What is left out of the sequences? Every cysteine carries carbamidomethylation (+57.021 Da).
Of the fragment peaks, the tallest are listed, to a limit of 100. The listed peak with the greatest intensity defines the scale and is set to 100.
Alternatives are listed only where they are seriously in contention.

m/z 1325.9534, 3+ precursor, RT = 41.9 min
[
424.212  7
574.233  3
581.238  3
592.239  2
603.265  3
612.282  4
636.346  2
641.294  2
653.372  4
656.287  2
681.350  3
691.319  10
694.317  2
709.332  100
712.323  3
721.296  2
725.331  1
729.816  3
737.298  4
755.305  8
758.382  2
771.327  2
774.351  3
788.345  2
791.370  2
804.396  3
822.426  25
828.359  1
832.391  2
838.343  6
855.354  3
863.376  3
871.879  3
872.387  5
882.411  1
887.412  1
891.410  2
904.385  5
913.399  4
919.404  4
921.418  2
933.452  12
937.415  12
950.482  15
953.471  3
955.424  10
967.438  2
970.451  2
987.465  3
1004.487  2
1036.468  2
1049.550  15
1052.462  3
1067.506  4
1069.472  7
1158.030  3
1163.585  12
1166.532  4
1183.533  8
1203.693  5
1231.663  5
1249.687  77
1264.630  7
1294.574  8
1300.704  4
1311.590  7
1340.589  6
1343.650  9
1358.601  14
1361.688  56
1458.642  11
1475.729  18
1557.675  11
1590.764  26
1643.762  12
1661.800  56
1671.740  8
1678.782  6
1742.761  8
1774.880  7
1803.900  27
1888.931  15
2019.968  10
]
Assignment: M(ox)GGTTQYTVNNQM(ox)VNATLMNIADNPTNVQLPGMYNK, firm
Molecular formula: C166H267N47O58S4 | Matched intensity: 61% | Bond coverage: 22 of 35 | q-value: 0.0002 | Measured neutral mass: 3974.838 Da | Order taken from the database: M1-Q6, T8-V9, N11-V14, T17-L18, G32-M33, Y34-K36
Fragment ions:
709.332 y6
1661.800 y15
1361.688 y12
1590.764 y14
822.426 y7
1475.729 y13
1888.931 y17
950.482 y8
1049.550 y9
1163.585 y10
1643.762 y15-H2O
937.415 b9-H2O
933.452 y8-NH3
1557.675 b14
2019.968 y18
955.424 b9
755.305 b7
1742.761 b16
1671.740 b15
1774.880 y16
1264.630 y11
424.212 y3
1069.472 b10
838.343 b8-H2O
737.298 b7-H2O
612.282 y5
574.233 b6-H2O
681.350 y12(2+)
592.239 b6

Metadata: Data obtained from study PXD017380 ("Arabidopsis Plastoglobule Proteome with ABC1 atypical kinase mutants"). Taxonomy: Arabidopsis thaliana. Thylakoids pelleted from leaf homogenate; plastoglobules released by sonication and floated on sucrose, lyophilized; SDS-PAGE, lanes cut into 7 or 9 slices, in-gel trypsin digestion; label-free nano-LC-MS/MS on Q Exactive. Sample conditions: strain: Col-0; time: 2.5 weeks growth; medium: soil, 16 hour photoperiod. Digest: trypsin. Recorded on Q Exactive.